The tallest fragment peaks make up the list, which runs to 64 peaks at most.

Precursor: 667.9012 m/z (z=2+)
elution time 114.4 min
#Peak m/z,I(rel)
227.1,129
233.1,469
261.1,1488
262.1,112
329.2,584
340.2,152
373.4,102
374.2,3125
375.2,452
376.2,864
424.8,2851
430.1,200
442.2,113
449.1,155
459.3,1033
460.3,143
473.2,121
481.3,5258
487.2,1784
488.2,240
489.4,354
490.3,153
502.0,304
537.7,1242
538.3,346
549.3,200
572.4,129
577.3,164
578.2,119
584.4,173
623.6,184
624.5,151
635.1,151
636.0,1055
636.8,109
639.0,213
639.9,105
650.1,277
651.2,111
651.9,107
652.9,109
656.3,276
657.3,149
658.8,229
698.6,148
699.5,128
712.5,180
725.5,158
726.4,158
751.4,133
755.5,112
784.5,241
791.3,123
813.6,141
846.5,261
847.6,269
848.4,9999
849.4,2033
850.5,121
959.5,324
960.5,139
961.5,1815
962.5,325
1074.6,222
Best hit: FLILPDM[+15.9949]LK[+229.1629]
Posterior probability: 99%
Mods: oxidation on M7 and a TMT 6/10/11-plex tag on K9; Formula: C61[13C]4H108N11[15N]O15S; Theoretical neutral mass: 1333.7882 Da; Precursor error: -0.3 ppm; Bonds covered: 5 of 8; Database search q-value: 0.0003; Protein match: Small nuclear ribonucleoprotein Sm D3 (SNRPD3, P62318); Position in protein: 70-78; Measured neutral mass: 1333.788 Da; Residues the ladder does not order: F1-L2, P5-M7
Annotated peaks:
ion	m/z
y5	848.4
y6++	481.3
b3	374.2
y5++	424.8
y5 isotope	849.4
y6	961.5
b4	487.2
b2	261.1
y7++	537.7
a4	459.3
y1	376.2
a2	233.1
b3 isotope	375.2
y2	489.4
y6 isotope	962.5
b8	959.5
b7	846.5
b4 isotope	488.2
prec-H2O++	658.8
y7	1074.6
y2 isotope	490.3
b8 isotope	960.5

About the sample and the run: This one is from Homo sapiens. The sample: strain: SH-SY5Y; material: cell lysate; extract: streptavidin enrichment of probe-labelled proteins. Enzymatic digestion was performed using trypsin. Which instrument and fragmentation? Orbitrap Fusion Lumos and CID. Expect fragment mass errors of up to 0.5 m/z.